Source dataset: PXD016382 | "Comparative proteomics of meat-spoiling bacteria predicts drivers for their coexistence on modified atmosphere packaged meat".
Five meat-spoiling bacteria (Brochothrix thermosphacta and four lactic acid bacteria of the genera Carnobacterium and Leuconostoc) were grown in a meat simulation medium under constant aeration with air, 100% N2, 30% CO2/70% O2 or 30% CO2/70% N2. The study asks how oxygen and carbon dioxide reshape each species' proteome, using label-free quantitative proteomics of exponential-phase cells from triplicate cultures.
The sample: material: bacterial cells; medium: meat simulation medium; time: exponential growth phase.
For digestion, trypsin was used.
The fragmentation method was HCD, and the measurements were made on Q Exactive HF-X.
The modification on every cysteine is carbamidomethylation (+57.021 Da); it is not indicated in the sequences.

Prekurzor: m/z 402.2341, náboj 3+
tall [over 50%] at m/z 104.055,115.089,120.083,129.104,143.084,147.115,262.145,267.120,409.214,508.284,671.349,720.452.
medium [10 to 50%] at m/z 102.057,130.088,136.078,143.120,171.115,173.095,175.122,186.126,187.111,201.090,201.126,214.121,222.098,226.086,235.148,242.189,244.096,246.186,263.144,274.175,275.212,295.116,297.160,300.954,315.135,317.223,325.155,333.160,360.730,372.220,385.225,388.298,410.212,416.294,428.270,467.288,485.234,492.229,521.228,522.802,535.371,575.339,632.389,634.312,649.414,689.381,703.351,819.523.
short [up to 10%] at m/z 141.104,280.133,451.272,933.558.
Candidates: {"AAENVANFLKK": "secure, 99%"}
Modified residues: none
Molecular formula: C54H89N15O16
Calculated mass: 1203.6612 Da
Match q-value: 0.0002
Source protein: Single-stranded DNA-binding protein (ssbA, A0A1D2M051)
Position in protein: 57-67
Protein's organism: Brochothrix thermosphacta
Precursor neutral mass: 1203.680 Da
Order taken from the database: none
Annotated peaks:
* 147.115 = y1
* 275.212 = y2
* 388.298 = y3
* 535.371 = y4
* 649.414 = y5
* 720.452 = y6
* 360.730 = y6^2
* 819.523 = y7
* 933.558 = y8
* 467.288 = y8^2
* 143.084 = b2
* 129.104 = y1-H2O
* 130.088 = y1-NH3
* 632.389 = y5-NH3
* 522.802 = y9-H2O^2
* 115.089 = a2
* 315.135 = int(AEN)
* 333.160 = int(ANF)
* 102.057 = E immonium
* 120.083 = F immonium